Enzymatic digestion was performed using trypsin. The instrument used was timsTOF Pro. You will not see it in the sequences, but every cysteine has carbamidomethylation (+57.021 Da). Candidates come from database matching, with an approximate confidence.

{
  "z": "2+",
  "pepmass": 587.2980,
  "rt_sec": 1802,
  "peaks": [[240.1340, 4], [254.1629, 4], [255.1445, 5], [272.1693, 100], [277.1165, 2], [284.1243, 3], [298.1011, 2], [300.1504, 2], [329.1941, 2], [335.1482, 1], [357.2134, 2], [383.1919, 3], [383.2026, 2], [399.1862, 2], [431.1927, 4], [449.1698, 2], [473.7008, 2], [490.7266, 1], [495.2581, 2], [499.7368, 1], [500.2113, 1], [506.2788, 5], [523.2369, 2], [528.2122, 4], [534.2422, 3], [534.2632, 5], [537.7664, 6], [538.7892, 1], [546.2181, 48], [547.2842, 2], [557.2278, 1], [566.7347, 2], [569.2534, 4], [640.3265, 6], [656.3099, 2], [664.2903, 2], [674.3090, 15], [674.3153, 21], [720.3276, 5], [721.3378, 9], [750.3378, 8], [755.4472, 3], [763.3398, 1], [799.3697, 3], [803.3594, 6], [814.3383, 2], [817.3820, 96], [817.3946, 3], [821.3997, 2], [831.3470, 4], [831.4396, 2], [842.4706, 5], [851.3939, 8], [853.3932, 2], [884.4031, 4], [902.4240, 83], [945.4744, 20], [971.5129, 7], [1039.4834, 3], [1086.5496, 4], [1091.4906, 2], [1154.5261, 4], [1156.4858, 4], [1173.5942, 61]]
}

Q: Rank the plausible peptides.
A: VEKPGEFDPR
Confidence: almost certain, 99%

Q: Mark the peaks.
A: y2 272.1693 | y4 534.2632 | y6 720.3276 | y7 817.3820 | y8 945.4744 | y9^2+ 537.7664 | b3 357.2134 | b6 640.3265 | b8 902.4240 | y2-17 255.1445 | y7-18 799.3697 | b8-18 884.4031 | EF internal 277.1165 | PGE internal 284.1243 | PGEF internal 431.1927 | PGEFD internal 546.2181

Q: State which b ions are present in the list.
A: b3, b6 and b8.